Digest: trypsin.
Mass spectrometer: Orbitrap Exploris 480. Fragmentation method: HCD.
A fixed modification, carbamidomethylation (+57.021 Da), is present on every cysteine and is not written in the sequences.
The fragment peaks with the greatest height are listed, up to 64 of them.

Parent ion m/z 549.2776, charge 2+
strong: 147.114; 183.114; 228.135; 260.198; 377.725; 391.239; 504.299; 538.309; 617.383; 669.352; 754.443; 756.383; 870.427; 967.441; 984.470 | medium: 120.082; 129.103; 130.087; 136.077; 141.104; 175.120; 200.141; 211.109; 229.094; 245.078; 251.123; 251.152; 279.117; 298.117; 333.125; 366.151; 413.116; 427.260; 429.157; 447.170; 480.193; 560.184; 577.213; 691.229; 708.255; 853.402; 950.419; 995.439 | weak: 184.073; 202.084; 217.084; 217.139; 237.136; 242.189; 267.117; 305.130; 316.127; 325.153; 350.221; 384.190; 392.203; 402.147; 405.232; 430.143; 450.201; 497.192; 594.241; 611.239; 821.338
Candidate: INNSMFMLK
Estimated probability: 99%
Precursor mass error: -0.3 ppm | Explained intensity: 61% | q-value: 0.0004 | Residues whose order the peaks leave open: none
Labelled peaks: immonium F (120.082); y1-H2O (129.103); y1-NH3 (130.087); y1 (147.114); int(NS-H2O) (184.073); a2 (200.141); int(NS) (202.084); b2-NH3 (211.109); b2 (228.135); int(NN) (229.094); y2-H2O (242.189); int(MF-CO) (251.123); y2 (260.198); int(MF) (279.117); int(NNS-H2O) (298.117); int(NNS) (316.127); b3-NH3 (325.153); int(NSM) (333.125); int(SMF) (366.151); y3 (391.239); int(FML) (392.203); int(NNSM) (447.170); int(NSMF) (480.193); int(SMFM) (497.192); y4 (538.309); y5 (669.352); y6 (756.383); b7-NH3 (821.338); y7-NH3 (853.402); y7 (870.427); y8-NH3 (967.441); y8 (984.470)